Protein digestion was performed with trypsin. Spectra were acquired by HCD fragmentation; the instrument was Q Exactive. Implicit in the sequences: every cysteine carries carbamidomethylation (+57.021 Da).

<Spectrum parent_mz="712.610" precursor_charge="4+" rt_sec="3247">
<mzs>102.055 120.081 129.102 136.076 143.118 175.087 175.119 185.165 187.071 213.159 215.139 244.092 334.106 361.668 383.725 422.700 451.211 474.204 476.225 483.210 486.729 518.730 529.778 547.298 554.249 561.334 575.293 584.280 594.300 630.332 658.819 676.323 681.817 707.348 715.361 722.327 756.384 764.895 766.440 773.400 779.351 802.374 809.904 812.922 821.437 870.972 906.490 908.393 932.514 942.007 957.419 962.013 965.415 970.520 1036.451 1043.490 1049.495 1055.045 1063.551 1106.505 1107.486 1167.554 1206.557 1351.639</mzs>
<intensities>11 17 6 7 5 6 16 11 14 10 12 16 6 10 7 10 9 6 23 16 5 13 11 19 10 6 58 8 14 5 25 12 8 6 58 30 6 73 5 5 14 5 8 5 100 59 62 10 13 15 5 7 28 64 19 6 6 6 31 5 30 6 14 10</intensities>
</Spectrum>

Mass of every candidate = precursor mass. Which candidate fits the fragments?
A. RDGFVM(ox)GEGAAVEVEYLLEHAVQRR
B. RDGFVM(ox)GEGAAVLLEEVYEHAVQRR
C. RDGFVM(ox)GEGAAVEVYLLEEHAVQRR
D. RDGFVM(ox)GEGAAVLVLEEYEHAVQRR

Answer D: RDGFVM(ox)GEGAAVLVLEEYEHAVQRR.

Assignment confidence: high
Matched peaks: 821.437 [y13 2+]; 764.895 [y12 2+]; 970.520 [y17 2+]; 906.490 [y15 2+]; 870.972 [y14 2+]; 715.361 [y11 2+]; 575.293 [b5]; 1063.551 [y19 2+]; 1107.486 [b11]; 722.327 [b6]; 965.415 [b9]; 658.819 [y10 2+]; 476.225 [b4]; 547.298 [a5]; 1036.451 [b10]; 120.081 [imm F]; 483.210 [b9 2+]; 175.119 [y1]; 244.092 [int. GEG]; 942.007 [y16 2+]; 779.351 [b7]; 1206.557 [b12]; 594.300 [y9 2+]; 187.071 [int. GE]; 518.730 [b10 2+]; 185.165 [int. VL-CO]; 102.055 [imm E]; 529.778 [y8 2+]; 361.668 [b6 2+]; 213.159 [int. VL]; 554.249 [b11 2+]; 908.393 [b8]; 136.076 [imm Y]; 383.725 [y6 2+]; 962.013 [y17-NH3 2+]; 334.106 [int. M(ox)GE]; 756.384 [y12-NH3 2+]; 1043.490 [b11-CH4SO]; 474.204 [b9-H2O 2+]; 1055.045 [y19-NH3 2+]; 766.440 [y6]; 812.922 [y13-NH3 2+]